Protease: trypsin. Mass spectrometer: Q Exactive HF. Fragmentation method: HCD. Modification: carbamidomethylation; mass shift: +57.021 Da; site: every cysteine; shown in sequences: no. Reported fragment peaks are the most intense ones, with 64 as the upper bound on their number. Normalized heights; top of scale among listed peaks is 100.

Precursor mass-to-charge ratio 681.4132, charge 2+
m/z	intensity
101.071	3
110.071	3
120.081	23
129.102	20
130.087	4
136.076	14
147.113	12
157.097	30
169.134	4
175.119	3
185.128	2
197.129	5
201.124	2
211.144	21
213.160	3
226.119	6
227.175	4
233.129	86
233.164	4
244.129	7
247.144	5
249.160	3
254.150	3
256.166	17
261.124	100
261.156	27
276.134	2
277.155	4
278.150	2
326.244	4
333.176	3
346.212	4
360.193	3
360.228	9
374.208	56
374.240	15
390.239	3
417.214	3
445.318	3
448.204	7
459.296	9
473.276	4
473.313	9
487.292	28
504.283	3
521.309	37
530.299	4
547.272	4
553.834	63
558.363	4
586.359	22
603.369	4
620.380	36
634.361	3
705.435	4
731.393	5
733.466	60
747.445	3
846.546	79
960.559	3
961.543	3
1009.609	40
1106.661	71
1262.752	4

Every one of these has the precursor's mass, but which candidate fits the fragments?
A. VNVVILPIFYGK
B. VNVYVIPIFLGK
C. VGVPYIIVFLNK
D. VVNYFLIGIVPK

Answer C: VGVPYIIVFLNK. Matches (b and y ions) = 2 for A, 2 for B, 14 for C and 2 for D.

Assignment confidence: almost certain, 99%
Identified fragments: immonium F at 120.081; a2 at 129.102; y1-NH3 at 130.087; immonium Y at 136.076; y1 at 147.113; b2 at 157.097; int. VP-CO at 169.134; int. VP at 197.129; int. IV at 213.160; int. II at 227.175; int. PY-CO at 233.129; y2-NH3 at 244.129; int. VF at 247.144; int. YI-CO at 249.160; int. GVP at 254.150; b3 at 256.166; int. PY at 261.124; y2 at 261.156; int. YI at 277.155; int. IIV at 326.244; int. VPY at 360.193; int. IVF at 360.228; int. PYI at 374.208; y3 at 374.240; int. YII at 390.239; int. GVPY at 417.214; int. VPYI at 473.276; int. IIVF at 473.313; int. PYII at 487.292; y4-NH3 at 504.283; y4 at 521.309; y9++ at 553.834; int. PYIIV at 586.359; y10++ at 603.369; y5 at 620.380; y6 at 733.466; y7 at 846.546; y8 at 1009.609; y9 at 1106.661; y11 at 1262.752